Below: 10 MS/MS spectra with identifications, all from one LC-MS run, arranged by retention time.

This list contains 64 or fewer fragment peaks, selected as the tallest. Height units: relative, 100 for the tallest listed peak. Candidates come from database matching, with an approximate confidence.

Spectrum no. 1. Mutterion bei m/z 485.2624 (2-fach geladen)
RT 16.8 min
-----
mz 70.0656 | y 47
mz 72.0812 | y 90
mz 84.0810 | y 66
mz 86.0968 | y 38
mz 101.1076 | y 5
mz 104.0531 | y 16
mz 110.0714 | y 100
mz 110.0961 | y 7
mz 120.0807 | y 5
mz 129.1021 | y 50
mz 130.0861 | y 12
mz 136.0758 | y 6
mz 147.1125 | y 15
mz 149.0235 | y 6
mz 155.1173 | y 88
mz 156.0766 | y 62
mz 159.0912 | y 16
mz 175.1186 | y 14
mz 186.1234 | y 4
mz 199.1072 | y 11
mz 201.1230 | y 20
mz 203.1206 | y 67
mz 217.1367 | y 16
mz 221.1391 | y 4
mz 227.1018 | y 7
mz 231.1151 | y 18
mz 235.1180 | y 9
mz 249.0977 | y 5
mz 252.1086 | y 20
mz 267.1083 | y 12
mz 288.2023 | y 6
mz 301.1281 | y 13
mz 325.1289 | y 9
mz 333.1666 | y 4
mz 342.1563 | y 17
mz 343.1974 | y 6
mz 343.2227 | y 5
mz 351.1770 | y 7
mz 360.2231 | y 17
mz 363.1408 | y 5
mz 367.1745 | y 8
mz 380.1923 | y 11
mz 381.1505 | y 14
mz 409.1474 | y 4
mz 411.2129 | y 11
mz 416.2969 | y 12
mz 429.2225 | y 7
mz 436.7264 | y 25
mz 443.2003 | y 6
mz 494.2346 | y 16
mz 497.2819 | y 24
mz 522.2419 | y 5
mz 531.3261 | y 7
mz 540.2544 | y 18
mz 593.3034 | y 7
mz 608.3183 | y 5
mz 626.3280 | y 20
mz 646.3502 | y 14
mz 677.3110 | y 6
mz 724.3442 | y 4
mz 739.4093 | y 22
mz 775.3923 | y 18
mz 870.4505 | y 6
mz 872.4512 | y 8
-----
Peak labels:
m/z 147.1125: y1
m/z 360.2231: y3
m/z 497.2819: y4
m/z 626.3280: y5
m/z 739.4093: y6
m/z 870.4505: y7
m/z 231.1151: b2
m/z 724.3442: b6
m/z 129.1021: y1-18
m/z 130.0861: y1-17
m/z 343.1974: y3-17
m/z 608.3183: y5-18
m/z 203.1206: a2
m/z 351.1770: internal HNV
m/z 363.1408: internal EHN-18
m/z 380.1923: internal IEH
m/z 381.1505: internal EHN
m/z 494.2346: internal IEHN
m/z 72.0812: immonium V
m/z 84.0810: immonium K-17
m/z 86.0968: immonium L/I
m/z 101.1076: immonium K
m/z 104.0531: immonium M
m/z 110.0714: immonium H
Ranked matches:
- VMIEHNVK - 99%
PTMs: none | Bonds covered: 7 of 7 | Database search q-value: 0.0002
Probably co-isolated: VPEDDLKR [z=2] - y1 175.1186, y3 416.2969, y4 531.3261, y5 646.3502, y6 775.3923, y7 872.4512

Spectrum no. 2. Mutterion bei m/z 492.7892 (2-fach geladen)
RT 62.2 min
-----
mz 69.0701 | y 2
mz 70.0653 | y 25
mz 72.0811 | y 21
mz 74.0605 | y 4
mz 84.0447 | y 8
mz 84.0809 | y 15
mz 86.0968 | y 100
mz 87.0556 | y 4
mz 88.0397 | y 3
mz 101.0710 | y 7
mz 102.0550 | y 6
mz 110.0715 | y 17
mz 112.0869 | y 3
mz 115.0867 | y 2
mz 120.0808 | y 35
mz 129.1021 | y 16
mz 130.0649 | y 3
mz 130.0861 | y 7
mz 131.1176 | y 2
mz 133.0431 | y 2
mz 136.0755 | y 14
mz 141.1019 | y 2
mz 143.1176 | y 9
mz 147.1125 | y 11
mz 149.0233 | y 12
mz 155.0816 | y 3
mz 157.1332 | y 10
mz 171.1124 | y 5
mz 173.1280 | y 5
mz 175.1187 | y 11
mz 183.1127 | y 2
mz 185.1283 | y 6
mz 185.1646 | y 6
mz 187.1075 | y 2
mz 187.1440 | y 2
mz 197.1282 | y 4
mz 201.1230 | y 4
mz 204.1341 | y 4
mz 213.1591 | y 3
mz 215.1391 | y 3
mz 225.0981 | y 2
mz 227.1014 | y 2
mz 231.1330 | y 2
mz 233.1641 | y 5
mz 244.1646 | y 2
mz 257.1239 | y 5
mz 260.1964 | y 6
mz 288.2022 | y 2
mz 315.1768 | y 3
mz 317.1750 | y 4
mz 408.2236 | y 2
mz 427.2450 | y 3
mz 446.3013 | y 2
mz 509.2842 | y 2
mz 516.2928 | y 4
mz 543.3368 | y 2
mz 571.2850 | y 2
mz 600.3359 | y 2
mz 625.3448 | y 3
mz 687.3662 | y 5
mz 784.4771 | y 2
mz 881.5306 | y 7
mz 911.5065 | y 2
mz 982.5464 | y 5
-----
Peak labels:
m/z 147.1125: y1
m/z 260.1964: y2
m/z 600.3359: y6
m/z 687.3662: y7
m/z 185.1283: b2
m/z 129.1021: y1-18
m/z 130.0861: y1-17
m/z 427.2450: y9-18^2
m/z 157.1332: a2
m/z 70.0653: immonium P
m/z 84.0447: immonium E-18
m/z 84.0809: immonium K-17
m/z 86.0968: immonium L/I
m/z 102.0550: immonium E
Ranked matches:
- LALSGGPELK - 99%
PTMs: none | Bonds covered: 5 of 9 | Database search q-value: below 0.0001

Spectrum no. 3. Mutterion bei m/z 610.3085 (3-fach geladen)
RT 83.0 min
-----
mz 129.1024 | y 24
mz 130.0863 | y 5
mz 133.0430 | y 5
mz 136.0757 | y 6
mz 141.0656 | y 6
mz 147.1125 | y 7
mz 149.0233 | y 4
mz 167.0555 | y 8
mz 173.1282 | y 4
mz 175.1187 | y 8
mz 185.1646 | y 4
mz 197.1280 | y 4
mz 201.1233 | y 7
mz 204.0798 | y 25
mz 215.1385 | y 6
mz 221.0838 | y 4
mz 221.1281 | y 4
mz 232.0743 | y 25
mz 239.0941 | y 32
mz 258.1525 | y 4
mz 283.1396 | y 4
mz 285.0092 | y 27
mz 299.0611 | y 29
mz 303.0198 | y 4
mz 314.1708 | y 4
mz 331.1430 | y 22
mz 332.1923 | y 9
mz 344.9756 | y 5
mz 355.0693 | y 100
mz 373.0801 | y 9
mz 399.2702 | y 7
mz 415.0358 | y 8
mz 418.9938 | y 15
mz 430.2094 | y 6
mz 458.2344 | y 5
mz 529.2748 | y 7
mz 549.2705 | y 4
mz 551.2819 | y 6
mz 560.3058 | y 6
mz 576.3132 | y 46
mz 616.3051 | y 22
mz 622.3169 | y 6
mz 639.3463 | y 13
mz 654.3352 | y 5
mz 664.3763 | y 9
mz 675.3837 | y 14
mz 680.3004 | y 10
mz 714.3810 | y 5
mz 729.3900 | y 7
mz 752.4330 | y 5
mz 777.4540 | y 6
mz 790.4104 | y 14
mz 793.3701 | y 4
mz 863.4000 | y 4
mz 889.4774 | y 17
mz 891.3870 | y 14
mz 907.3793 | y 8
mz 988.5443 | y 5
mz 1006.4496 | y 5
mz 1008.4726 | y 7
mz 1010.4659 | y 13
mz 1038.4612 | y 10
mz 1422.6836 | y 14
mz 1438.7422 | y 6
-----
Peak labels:
m/z 147.1125: y1
m/z 549.2705: y4
m/z 907.3793: y7
m/z 1006.4496: y8
m/z 639.3463: b6
m/z 752.4330: b7
m/z 129.1024: y1-18
m/z 130.0863: y1-17
m/z 622.3169: b6-17
m/z 201.1233: a2
m/z 133.0430: immonium C(cam)
Ranked matches:
- DLKPANIAVNEDC[+57.0215]ELK - 90%
PTMs: carbamidomethylation on C13 | Bonds covered: 6 of 15 | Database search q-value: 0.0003

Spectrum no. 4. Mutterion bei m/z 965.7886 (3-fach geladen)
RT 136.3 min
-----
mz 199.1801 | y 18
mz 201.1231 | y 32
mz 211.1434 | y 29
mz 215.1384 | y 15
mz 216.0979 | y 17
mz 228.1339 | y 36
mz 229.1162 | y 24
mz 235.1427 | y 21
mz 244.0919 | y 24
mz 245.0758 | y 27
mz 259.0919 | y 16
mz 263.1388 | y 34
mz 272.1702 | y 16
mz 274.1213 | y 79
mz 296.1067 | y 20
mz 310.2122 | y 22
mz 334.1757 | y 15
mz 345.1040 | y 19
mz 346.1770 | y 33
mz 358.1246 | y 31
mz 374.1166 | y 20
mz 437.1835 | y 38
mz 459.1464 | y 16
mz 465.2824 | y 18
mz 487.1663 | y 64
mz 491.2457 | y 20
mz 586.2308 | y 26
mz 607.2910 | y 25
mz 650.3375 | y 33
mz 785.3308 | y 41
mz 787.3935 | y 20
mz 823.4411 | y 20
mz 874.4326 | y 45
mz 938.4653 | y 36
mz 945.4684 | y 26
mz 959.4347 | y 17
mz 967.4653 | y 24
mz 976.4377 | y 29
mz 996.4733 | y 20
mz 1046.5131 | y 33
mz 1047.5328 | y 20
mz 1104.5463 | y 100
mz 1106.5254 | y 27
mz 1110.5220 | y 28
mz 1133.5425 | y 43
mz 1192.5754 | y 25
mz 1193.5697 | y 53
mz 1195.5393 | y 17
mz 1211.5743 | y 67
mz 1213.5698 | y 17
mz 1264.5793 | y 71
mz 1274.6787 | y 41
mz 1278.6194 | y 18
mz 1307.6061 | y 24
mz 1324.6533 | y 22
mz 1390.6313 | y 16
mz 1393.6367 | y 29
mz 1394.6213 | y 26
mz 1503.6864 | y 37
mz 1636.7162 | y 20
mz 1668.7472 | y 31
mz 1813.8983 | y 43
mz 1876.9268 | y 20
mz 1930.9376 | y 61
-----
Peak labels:
m/z 607.2910: y5
m/z 959.4347: y8
m/z 1106.5254: y9
m/z 1307.6061: y11
m/z 1876.9268: y16
m/z 228.1339: b2
m/z 1390.6313: y12-64
Ranked matches:
- LNNEYGTNIPLVLM[+15.9949]NSFNTHTETEK - 90%
PTMs: oxidation on M14 | Bonds covered: 6 of 24 | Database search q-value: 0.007

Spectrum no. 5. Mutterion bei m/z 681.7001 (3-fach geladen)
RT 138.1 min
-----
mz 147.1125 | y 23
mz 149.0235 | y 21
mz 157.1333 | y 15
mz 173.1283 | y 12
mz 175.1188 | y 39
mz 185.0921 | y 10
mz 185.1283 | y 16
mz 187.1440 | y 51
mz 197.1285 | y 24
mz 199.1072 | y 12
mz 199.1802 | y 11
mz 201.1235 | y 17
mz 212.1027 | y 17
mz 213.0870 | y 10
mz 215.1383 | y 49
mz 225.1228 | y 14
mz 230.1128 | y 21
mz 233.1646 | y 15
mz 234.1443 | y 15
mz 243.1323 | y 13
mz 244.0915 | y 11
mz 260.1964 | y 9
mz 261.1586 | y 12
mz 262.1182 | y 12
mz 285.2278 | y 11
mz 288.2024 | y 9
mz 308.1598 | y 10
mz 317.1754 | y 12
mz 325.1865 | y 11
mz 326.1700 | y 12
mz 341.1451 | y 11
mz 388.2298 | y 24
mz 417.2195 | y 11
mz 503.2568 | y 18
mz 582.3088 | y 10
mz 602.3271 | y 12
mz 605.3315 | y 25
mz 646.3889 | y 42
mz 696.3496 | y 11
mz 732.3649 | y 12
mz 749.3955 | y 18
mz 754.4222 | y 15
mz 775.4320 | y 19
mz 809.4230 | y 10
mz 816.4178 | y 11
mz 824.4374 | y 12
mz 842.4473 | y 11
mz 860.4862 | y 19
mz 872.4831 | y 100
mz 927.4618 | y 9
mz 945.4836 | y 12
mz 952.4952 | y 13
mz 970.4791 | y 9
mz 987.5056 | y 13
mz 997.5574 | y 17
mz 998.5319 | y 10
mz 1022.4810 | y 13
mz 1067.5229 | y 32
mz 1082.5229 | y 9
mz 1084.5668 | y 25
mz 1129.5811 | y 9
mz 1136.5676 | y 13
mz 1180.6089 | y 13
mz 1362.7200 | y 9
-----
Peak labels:
m/z 147.1125: y1
m/z 234.1443: y2
m/z 860.4862: y8
m/z 997.5574: y9
m/z 1084.5668: y10
m/z 243.1323: b2
m/z 1180.6089: y11-17
m/z 225.1228: b2-18
m/z 326.1700: b3-18
m/z 215.1383: a2
Ranked matches:
- ELTQLFNLSHSQLGQLSK - 90%
PTMs: none | Bonds covered: 6 of 17 | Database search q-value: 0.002
Probably co-isolated: TLPGLHQYLGTDFVDVGGR [z=3] - y1 175.1188, y4 388.2298, y5 503.2568, y6 602.3271, y7 749.3955, y10 1022.4810

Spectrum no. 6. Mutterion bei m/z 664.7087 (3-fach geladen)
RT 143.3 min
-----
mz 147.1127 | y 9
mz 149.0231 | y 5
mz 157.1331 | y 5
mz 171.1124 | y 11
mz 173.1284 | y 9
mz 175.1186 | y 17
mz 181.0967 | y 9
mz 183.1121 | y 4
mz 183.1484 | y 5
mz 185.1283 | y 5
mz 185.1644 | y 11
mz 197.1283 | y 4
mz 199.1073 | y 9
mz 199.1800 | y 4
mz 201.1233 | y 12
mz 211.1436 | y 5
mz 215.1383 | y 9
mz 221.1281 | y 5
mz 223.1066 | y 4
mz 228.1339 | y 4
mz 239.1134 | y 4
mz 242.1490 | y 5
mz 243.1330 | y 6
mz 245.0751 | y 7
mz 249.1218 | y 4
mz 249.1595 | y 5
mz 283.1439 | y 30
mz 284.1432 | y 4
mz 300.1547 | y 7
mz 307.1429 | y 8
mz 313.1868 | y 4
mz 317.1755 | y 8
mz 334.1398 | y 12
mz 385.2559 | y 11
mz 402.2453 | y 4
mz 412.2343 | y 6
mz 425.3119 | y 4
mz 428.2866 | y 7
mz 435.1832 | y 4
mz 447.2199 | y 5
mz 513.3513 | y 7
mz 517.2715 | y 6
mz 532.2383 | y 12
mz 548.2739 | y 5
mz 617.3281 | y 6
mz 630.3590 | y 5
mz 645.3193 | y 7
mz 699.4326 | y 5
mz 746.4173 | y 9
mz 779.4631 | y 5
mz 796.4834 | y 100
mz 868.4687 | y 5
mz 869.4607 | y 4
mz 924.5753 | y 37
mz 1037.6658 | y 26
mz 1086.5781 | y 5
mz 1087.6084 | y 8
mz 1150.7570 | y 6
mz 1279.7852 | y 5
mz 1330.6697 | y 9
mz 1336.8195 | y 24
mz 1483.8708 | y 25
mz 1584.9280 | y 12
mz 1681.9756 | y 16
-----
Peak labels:
m/z 175.1186: y1
m/z 385.2559: y3
m/z 513.3513: y4
m/z 699.4326: y5
m/z 796.4834: y6
m/z 924.5753: y7
m/z 1037.6658: y8
m/z 1150.7570: y9
m/z 1279.7852: y10
m/z 1336.8195: y11
m/z 1483.8708: y12
m/z 1584.9280: y13
m/z 1681.9756: y14
m/z 779.4631: y6-17
m/z 283.1439: a2
m/z 171.1124: internal PT-28
m/z 181.0967: internal PT-18
m/z 183.1484: internal PL-28
m/z 199.1073: internal PT
m/z 211.1436: internal PL
m/z 215.1383: internal EI-28
m/z 221.1281: internal TF-28
m/z 243.1330: internal EI
m/z 249.1218: internal TF
m/z 300.1547: internal GEI
m/z 334.1398: internal FGE
m/z 412.2343: internal KPW
m/z 532.2383: internal PTFGE
Ranked matches:
- FYPTFGEIIKPWKPLR - 99%
PTMs: none | Bonds covered: 13 of 15 | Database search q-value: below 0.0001

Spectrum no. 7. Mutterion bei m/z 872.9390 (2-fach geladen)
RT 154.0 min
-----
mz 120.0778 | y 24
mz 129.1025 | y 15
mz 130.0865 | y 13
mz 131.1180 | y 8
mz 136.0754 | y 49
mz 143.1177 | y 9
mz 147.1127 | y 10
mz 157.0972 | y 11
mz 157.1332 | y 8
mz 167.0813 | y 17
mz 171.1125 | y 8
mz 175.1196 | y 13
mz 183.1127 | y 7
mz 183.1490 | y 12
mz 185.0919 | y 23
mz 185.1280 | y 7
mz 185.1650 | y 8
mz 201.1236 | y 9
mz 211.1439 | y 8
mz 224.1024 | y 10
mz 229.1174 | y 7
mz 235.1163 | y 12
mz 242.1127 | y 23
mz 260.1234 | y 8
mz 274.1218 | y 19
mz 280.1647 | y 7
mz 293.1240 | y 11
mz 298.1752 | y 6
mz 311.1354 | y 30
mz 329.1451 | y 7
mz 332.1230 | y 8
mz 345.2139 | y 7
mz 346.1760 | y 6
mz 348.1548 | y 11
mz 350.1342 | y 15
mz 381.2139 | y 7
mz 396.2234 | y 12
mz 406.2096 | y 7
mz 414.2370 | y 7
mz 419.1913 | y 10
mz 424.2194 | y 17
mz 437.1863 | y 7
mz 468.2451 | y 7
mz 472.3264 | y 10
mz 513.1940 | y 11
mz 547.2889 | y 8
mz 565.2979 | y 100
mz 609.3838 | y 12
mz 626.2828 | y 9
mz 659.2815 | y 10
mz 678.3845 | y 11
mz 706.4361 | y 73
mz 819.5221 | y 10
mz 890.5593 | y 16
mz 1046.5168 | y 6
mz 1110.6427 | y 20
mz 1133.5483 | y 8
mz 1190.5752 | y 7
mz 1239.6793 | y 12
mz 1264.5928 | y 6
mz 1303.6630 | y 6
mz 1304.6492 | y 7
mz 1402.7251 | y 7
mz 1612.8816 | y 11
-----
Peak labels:
m/z 147.1127: y1
m/z 381.2139: y3
m/z 468.2451: y4
m/z 565.2979: y5
m/z 678.3845: y6
m/z 1190.5752: y10
m/z 1303.6630: y11
m/z 242.1127: b3
m/z 329.1451: b4
m/z 129.1025: y1-18
m/z 130.0865: y1-17
m/z 201.1236: y2-17
m/z 547.2889: y5-18
m/z 224.1024: b3-18
m/z 311.1354: b4-18
m/z 424.2194: b5-18
m/z 280.1647: internal PSI-18
m/z 298.1752: internal PSI
m/z 332.1230: internal DSF-18
m/z 348.1548: internal PSY
m/z 350.1342: internal DSF
m/z 419.1913: internal PSYA
m/z 513.1940: internal DSFY
m/z 136.0754: immonium Y
Ranked matches:
- SGPSIIDSFYIPSYAK - 95%
PTMs: none | Bonds covered: 9 of 15 | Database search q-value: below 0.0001

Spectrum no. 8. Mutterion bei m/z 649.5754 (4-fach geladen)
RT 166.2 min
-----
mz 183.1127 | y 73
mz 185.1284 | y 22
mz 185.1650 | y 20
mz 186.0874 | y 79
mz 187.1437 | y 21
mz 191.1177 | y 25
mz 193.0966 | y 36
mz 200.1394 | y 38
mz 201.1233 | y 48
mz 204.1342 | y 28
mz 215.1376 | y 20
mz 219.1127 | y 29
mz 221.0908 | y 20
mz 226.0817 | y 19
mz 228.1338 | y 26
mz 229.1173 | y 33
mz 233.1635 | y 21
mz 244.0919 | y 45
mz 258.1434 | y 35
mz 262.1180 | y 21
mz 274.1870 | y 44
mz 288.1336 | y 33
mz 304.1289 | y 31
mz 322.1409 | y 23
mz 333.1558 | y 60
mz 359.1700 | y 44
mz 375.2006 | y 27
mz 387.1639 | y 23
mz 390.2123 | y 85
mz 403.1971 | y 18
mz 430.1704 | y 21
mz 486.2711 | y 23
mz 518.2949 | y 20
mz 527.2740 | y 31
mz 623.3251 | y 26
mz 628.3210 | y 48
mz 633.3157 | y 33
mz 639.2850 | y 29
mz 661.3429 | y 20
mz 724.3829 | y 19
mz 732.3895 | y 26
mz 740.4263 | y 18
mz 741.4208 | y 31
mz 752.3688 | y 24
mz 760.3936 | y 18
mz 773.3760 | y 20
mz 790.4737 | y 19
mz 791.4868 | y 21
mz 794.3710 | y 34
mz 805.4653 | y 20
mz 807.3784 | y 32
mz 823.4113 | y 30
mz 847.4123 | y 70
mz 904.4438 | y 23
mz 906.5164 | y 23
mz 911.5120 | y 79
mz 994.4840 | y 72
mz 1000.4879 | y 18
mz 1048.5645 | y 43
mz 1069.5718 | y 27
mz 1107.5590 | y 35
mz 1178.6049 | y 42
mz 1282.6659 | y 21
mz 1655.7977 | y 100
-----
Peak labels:
m/z 204.1342: y2
m/z 390.2123: y3
m/z 527.2740: y4
m/z 628.3210: y5
m/z 911.5120: y8
m/z 1048.5645: y9
m/z 1282.6659: y11
m/z 186.0874: b2
m/z 333.1558: b3
m/z 724.3829: y6-17
m/z 1178.6049: y10-17
m/z 633.3157: y11-17^2
m/z 1655.7977: y14-17
m/z 387.1639: b4-17
m/z 807.3784: b8-17
m/z 228.1338: internal AVG
m/z 304.1289: internal GYT-18
m/z 322.1409: internal GYT
m/z 375.2006: internal FAVG
Ranked matches:
- ANFAVGYTVQDFSFHGLITHWGK - 90%
PTMs: none | Bonds covered: 9 of 22 | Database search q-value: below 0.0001

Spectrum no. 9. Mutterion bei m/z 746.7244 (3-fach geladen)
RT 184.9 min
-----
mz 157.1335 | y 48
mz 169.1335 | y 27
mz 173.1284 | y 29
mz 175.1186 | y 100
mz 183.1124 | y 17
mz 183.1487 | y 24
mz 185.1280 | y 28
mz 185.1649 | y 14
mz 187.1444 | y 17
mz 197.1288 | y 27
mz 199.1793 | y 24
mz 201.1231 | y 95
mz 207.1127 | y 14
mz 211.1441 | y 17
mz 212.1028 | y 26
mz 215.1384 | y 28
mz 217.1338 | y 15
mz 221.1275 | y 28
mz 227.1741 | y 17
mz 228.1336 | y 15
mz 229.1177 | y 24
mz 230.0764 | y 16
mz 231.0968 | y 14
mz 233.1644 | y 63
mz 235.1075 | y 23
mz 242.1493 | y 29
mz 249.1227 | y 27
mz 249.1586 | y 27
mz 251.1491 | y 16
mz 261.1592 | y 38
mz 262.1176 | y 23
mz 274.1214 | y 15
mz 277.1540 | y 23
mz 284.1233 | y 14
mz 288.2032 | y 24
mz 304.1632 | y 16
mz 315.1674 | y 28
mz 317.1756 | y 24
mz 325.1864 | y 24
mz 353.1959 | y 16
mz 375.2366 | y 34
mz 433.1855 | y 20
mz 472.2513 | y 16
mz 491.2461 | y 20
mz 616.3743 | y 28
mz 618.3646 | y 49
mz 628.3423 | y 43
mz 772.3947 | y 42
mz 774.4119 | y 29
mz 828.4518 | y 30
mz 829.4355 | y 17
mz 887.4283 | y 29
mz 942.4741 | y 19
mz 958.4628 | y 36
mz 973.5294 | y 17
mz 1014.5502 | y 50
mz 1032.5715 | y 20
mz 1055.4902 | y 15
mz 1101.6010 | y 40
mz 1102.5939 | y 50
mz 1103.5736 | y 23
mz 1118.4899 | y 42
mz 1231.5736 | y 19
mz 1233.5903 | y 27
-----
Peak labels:
m/z 175.1186: y1
m/z 288.2032: y2
m/z 375.2366: y3
m/z 616.3743: y5
m/z 1102.5939: y9
m/z 973.5294: b9
m/z 197.1288: b4-17^2
Ranked matches:
- KLPADTFSLYEDEILQSLR - 90%
PTMs: none | Bonds covered: 6 of 18 | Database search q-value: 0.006

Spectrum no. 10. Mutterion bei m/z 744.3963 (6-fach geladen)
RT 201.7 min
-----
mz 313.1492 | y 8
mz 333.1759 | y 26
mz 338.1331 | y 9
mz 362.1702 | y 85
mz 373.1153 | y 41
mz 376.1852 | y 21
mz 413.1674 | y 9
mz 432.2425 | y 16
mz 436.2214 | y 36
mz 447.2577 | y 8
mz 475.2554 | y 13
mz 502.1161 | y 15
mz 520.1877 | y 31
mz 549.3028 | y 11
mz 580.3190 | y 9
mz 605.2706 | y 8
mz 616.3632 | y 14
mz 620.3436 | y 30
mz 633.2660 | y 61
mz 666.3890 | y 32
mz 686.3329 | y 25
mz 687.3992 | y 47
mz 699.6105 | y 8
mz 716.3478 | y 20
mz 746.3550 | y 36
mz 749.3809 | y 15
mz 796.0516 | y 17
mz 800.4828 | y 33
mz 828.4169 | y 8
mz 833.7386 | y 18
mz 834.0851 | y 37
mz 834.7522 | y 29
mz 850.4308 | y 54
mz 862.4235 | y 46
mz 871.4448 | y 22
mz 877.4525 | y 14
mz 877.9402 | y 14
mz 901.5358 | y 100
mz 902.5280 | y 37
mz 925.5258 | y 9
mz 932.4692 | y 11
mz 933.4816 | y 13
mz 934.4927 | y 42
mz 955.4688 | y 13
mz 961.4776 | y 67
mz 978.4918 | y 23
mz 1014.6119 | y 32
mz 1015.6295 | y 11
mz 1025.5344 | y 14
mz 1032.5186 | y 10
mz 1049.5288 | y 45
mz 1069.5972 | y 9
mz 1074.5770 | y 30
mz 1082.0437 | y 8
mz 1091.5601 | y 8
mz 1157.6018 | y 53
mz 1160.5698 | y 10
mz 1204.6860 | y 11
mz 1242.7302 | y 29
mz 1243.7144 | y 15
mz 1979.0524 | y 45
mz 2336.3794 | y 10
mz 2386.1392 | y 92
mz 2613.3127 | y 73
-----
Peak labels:
m/z 436.2214: y4
m/z 549.3028: y5
m/z 620.3436: y6
m/z 749.3809: y7
m/z 850.4308: y8
m/z 978.4918: y9
m/z 1049.5288: y10
m/z 1979.0524: y18
m/z 746.3550: b6
m/z 871.4448: b23^3
m/z 373.1153: internal PC[+57.0215]D
m/z 376.1852: internal DFL
m/z 520.1877: internal PC[+57.0215]DF
m/z 633.2660: internal PC[+57.0215]DFL
m/z 686.3329: internal PVHTHN
Ranked matches:
- LIPC[+57.0215]DFLIPVHTHNPVQGGLHHEILLSNFLAQTEALMTGK - 90%
PTMs: carbamidomethylation on C4 | Bonds covered: 10 of 39 | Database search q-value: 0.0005

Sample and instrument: organism=Schistosoma mansoni. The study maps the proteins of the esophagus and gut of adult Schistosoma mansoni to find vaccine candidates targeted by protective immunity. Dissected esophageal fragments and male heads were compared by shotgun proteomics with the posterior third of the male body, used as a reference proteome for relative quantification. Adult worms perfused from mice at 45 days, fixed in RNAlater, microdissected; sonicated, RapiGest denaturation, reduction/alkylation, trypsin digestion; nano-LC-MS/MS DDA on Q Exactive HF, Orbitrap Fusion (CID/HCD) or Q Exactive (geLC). Experimental condition: material: male posterior third (back end); time: adult, 45 days after mouse infection; sex: male. Digested with trypsin.